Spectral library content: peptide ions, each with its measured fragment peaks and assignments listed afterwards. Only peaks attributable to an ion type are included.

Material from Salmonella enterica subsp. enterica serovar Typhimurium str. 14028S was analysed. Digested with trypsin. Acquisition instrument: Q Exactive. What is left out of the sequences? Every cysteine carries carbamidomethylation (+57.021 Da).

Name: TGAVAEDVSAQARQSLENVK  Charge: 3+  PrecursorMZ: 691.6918
-----
1744.883/100 y16
1673.845/40 y15
1843.952/26 y17
1544.802/23 y14
230.114/21 b3
1429.783/16 y13
1330.708/14 y12
159.077/11 b2
1914.985/7 y18
301.187/5 a4
1243.677/5 y11
1972.018/5 y19
1655.829/4 y15-18
329.182/4 b4
360.224/2 y3
143.118/2 internal AV-28
316.113/2 internal AED
1172.637/2 y10
147.113/2 y1
246.181/2 y2
171.113/1 internal AV
1256.626/1 b13
1825.946/1 y17-18
1527.769/1 y14-17
400.220/1 b5
489.265/1 y4
372.224/1 a5
415.182/1 internal VAED
212.103/1 b3-18
382.209/1 b5-18
-----
Est. probability: 99%

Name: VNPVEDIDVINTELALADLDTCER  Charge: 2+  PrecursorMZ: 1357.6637
-----
1620.762/100 y14
1733.844/94 y15
979.412/46 y8
1163.539/40 y10
1092.485/37 y9
2305.130/27 y20
908.372/25 y7
981.493/25 b9
2176.022/23 y19
1506.710/22 y13
441.199/20 internal PVED
565.242/19 y4
311.171/19 b3
654.313/17 b6
-----
Est. probability: 99%

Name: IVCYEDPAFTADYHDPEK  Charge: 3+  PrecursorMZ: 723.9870
-----
1390.634/100 y12
185.165/26 a2
296.106/25 internal CY-28
373.209/24 y3
974.417/19 y8
1075.476/16 y9
568.170/15 internal CYED
903.382/13 y7
1222.544/13 y10
213.160/11 b2
453.144/10 internal CYE
1505.656/9 y13
324.101/8 internal CY
788.359/7 y6
488.237/6 y4
625.298/5 y5
260.106/4 internal VC
284.123/3 internal DPA
293.112/3 internal YE
173.092/3 internal TA
-----
Est. probability: 99%